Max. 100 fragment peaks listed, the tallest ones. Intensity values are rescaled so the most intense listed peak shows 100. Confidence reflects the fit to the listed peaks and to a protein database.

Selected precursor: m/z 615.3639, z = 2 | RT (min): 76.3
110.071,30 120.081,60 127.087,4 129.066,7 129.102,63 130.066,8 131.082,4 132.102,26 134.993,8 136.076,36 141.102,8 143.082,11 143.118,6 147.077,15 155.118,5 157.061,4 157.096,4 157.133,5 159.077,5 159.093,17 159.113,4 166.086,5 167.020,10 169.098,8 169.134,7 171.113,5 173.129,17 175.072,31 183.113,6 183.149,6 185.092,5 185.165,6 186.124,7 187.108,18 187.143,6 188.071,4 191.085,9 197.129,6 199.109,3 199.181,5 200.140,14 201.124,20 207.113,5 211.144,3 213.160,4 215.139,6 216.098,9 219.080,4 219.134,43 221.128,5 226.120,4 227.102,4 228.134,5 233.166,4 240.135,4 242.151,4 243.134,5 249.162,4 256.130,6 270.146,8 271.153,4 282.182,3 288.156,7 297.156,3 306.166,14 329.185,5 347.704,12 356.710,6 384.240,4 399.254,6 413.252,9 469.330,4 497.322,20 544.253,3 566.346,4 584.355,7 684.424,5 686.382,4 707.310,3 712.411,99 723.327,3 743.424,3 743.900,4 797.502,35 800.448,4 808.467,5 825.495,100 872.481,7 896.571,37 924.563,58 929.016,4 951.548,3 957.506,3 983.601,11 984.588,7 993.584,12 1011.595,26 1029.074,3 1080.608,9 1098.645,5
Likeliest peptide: NRLISQIVSSI
Posterior probability: 0.99
Other candidates: nothing close
Precursor error: -0.6 ppm | Intensity explained: 56% | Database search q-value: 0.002 | Measured neutral mass: 1228.713 Da
Peak labels: 132.102 -> y1; 147.077 -> internal SS-CO; 157.061 -> internal SS-H2O; 159.113 -> internal VS-CO; 169.098 -> internal VS-H2O; 175.072 -> internal SS; 185.165 -> internal IV-CO; 187.108 -> internal VS; 201.124 -> y2-H2O; 213.160 -> internal IV; 216.098 -> internal SQ; 219.134 -> y2; 242.151 -> internal QI; 271.153 -> b2; 288.156 -> y3-H2O; 306.166 -> y3; 329.185 -> internal ISQ; 347.704 -> b6-H2O++; 356.710 -> b6++; 384.240 -> b3; 413.252 -> b7++; 497.322 -> b4; 566.346 -> b5-H2O; 584.355 -> b5; 712.411 -> b6; 797.502 -> a7; 808.467 -> b7-NH3; 825.495 -> b7; 896.571 -> a8; 924.563 -> b8; 983.601 -> a9; 993.584 -> b9-H2O; 1011.595 -> b9; 1080.608 -> b10-H2O

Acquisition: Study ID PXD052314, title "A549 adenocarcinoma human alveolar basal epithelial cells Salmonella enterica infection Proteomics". Species listed for the study: Escherichia coli and Homo sapiens. Recorded for this sample: strain: A549; material: cells. A protease was not used on the sample before the peptides were measured. These are HCD spectra acquired on Orbitrap Exploris 480.